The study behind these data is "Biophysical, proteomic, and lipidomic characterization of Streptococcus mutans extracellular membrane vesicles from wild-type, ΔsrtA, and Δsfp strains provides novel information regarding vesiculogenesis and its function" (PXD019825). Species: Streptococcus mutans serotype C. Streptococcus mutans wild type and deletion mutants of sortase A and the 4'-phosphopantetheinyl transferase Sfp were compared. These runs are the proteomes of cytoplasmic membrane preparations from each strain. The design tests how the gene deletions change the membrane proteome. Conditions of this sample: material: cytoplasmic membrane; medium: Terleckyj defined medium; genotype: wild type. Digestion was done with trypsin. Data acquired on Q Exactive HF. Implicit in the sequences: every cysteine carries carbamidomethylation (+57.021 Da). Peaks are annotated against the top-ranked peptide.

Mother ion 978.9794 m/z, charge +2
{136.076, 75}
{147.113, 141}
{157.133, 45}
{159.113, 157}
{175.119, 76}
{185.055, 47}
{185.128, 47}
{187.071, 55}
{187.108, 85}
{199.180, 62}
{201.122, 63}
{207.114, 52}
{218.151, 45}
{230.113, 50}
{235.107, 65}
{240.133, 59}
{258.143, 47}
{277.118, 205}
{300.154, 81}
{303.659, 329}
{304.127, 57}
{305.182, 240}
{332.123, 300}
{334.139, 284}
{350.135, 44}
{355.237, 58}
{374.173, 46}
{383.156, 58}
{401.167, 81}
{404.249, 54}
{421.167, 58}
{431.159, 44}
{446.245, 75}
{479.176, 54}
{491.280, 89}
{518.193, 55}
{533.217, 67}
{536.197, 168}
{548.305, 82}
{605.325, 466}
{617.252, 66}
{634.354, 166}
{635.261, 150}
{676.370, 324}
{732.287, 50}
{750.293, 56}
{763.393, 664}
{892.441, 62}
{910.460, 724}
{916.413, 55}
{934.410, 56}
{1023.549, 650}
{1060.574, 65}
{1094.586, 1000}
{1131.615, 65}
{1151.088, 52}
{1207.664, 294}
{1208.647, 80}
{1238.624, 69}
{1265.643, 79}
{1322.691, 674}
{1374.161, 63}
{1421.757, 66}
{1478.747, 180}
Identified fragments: 147.113 (y1 +K), 218.151 (y2 +A), 305.182 (y3 +S), 404.249 (y4 +V), 491.280 (y5 +S), 548.305 (y6 +G), 605.325 (y7 +G), 763.393 (y9 +SA), 910.460 (y10 +F), 1023.549 (y11 +L), 1094.586 (y12 +A), 1207.664 (y13 +I), 1322.691 (y14 +D), 1421.757 (y15 +V), 350.135 (b3 +DSF), 479.176 (b4 +E), 536.197 (b5 +G), 635.261 (b6 +V), 750.293 (b7 +D), 934.410 (b9 +IA), 201.122 (y2-NH3), 892.441 (y10-H2O), 185.055 (b2-H2O), 332.123 (b3-H2O), 518.193 (b5-H2O), 617.252 (b6-H2O), 732.287 (b7-H2O), 916.413 (b9-H2O), 157.133 (IA-CO internal), 159.113 (SV-CO internal), 185.128 (IA internal), 187.071 (EG internal), 187.108 (SV internal), 207.114 (SF-CO internal), 235.107 (SF internal), 240.133 (VSA-H2O internal), 258.143 (VSA internal), 277.118 (FE internal), 300.154 (DIA internal), 334.139 (FEG internal), 401.167 (EGVD internal)
Suggested sequence: DSFEGVDIALFSAGGSVSAK
Certainty: confident
Modified residues: none | Matched intensity: 78% | Backbone bonds with an ion: 16 of 19 | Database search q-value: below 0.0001 | Source protein: Aspartate-semialdehyde dehydrogenase (asd, P10539)